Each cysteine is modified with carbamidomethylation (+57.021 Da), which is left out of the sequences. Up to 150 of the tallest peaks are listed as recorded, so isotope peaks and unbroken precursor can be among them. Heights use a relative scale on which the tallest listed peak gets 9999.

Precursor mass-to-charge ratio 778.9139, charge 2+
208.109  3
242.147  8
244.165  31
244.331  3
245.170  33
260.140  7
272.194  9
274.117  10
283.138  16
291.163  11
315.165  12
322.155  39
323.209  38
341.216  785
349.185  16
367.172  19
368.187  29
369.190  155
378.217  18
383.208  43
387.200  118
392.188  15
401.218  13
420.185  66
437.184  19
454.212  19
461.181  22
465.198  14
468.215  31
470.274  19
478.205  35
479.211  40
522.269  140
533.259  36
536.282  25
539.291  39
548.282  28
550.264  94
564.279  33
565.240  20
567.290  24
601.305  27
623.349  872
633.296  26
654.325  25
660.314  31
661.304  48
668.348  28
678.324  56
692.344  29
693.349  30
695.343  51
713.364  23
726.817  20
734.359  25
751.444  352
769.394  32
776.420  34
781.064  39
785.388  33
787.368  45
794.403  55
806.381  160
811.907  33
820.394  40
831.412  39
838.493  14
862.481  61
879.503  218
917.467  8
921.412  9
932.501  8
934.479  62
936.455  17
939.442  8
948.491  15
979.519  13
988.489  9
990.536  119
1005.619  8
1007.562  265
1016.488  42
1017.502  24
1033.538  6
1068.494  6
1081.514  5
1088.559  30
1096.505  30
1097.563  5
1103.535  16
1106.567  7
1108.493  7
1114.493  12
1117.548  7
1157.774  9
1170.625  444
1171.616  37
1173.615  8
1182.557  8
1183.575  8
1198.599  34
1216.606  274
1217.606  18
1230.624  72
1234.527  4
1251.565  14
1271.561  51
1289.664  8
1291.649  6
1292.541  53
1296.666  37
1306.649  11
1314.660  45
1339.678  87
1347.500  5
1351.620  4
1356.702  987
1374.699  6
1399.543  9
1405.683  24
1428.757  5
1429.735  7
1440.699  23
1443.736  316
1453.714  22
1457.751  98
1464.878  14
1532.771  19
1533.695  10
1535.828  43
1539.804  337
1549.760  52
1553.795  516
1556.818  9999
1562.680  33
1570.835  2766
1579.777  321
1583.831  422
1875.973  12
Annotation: y2 244.165 | y3 341.216 | y6 623.349 | y7 751.444 | y8 879.503 | y9 1007.562 | y10 1170.625 | y11 1356.702 | y12 1443.736 | b3 387.200 | b4 550.264 | b5 678.324 | b6 806.381 | b7 934.479 | b9 1088.559 | b10 1216.606 | y3-H2O 323.209 | y8-NH3 862.481 | y9-NH3 990.536 | y11-NH3 1339.678 | y12-H2O++ 713.364 | b3-H2O 369.190 | b5-H2O 660.314 | b10-H2O 1198.599 | a4 522.269 | precursor 1556.818 | internal PGQ 283.138 | internal YQQ 420.185 | internal SWY 437.184 | internal WYQ 478.205 | internal YQQK 548.282 | internal SWYQ 565.240 | b10 M+1 1217.606
Peptide call: LSWYQQKPGQPPK
Estimated confidence: 0.99
Calculated monoisotopic mass: 1555.8147 Da | Error: -0.9 ppm | Matched intensity: 71% | Neutral mass: 1555.813 Da | Specificity: one end was not made by the enzyme | Order taken from the database: P8-G9, P12-K13

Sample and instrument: The specimen is from Mus musculus. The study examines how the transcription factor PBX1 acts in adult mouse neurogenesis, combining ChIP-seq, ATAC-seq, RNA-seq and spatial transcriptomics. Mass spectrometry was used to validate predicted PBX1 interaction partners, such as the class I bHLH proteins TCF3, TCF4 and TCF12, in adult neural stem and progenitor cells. Proteins were digested with trypsin. Instrument = timsTOF Pro 2. Processing: isotope clusters collapsed and converted to charge 1; other peaks left as measured.